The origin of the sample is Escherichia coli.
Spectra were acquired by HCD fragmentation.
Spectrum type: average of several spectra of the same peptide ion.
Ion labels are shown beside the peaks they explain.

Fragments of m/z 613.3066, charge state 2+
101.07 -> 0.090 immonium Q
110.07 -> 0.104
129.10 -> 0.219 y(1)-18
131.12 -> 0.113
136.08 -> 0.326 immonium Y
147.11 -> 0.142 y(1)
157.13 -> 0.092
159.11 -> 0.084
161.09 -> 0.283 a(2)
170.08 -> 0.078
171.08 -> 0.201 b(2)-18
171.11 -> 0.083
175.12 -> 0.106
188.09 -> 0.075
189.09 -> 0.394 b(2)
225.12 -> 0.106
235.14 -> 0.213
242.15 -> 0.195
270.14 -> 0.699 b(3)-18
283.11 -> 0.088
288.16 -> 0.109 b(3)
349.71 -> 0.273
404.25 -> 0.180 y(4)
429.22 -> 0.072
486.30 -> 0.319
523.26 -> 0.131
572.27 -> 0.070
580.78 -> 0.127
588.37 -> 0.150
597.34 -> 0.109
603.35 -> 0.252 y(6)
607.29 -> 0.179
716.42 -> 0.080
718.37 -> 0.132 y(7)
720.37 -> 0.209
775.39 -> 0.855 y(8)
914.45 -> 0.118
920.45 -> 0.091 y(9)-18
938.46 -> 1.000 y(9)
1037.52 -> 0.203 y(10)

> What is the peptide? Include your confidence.
TSVYGDAQGTVK
Certainty: 0.99

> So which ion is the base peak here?
At m/z 938.46: y(9), corresponding to the last 9 residues (YGDAQGTVK), charge 1+.

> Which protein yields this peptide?
Protein YeeZ (yeeZ, P0AD12), residues 113 to 124.